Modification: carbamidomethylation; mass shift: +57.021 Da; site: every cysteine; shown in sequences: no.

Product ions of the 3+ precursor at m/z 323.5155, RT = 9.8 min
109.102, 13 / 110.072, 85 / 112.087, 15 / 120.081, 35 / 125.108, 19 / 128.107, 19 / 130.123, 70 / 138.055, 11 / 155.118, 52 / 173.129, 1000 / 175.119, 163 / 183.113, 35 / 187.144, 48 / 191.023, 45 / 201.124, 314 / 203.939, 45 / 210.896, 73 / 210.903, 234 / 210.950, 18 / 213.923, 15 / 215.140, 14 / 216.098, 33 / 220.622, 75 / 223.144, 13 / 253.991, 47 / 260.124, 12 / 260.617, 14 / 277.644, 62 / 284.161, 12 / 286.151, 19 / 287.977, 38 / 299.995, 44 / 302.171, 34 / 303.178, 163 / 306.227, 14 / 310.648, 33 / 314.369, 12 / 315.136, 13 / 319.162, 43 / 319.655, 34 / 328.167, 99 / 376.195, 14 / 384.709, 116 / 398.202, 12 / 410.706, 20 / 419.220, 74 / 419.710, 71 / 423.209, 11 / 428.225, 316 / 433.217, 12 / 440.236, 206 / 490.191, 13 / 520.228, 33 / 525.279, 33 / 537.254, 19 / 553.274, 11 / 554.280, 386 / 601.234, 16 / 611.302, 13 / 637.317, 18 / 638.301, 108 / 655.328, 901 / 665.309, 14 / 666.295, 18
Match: LSLTNHQR - very strong
Modifications: none; Formula: C40H69N15O13; Calculated monoisotopic mass: 967.5199 Da; Precursor error: +4.9 ppm; Matched intensity: 81%; Backbone bonds with an ion: 7 of 7; Neutral mass: 967.525 Da
Assignments: y1 (175.119), y2 (303.178), y3 (440.236), y3(2+) (220.622), y4 (554.280), y4(2+) (277.644), y5 (655.328), y5(2+) (328.167), y6(2+) (384.709), y7(2+) (428.225), b2 (201.124), y2-NH3 (286.151), y3-NH3 (423.209), y4-NH3 (537.254), y5-H2O (637.317), y5-NH3 (638.301), y5-H2O(2+) (319.162), y5-NH3(2+) (319.655), y6-NH3(2+) (376.195), y7-H2O(2+) (419.220), y7-NH3(2+) (419.710), b2-H2O (183.113), a2 (173.129), LT-CO internal (187.144), LT internal (215.140), TN internal (216.098), SLT-H2O internal (284.161), SLT internal (302.171), H immonium (110.072), R-NH3 immonium (112.087)

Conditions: The sample under study is from Homo sapiens. Sample details: strain: U2OS; material: cells; extract: SUMO-modified peptides enriched; method: Q Exactive HF, fractionated; fraction: fraction 5. Proteolysis: trypsin. Precursor fragmentation: HCD.